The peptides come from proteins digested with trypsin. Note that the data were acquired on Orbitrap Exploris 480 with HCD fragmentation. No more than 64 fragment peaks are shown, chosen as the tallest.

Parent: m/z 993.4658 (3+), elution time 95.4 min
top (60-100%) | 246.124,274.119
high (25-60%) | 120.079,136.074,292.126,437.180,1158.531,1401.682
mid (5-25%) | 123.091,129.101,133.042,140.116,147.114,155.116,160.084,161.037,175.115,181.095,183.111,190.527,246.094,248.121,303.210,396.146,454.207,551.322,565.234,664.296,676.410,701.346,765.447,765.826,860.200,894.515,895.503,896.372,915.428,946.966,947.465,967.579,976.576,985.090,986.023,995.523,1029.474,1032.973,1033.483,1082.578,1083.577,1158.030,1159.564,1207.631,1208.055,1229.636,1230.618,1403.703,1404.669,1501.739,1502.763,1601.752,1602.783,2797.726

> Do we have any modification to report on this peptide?
The answer is yes: carbamidomethylation on C1.

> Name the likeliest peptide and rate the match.
C[Carbamidomethyl]LYQVSYGDGSFTVGDFSTETLTFRK, probability 0.99

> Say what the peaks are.
120.079 = imm(F), 129.101 = y1-H2O, 133.042 = a1, 136.074 = imm(Y), 147.114 = y1, 246.124 = a2, 274.119 = b2, 292.126 = int YQ, 303.210 = y2, 437.180 = b3, 551.322 = y4, 565.234 = b4, 664.296 = b5, 701.346 = y12++, 765.447 = y6, 896.372 = b7-H2O, 946.966 = y17++, 947.465 = y17++ 13C, 995.523 = y8, 1032.973 = y19++, 1033.483 = y19++ 13C, 1082.578 = y9, 1083.577 = y9 13C, 1158.030 = y21++, 1158.531 = y21++ 13C, 1229.636 = y10, 1401.682 = y12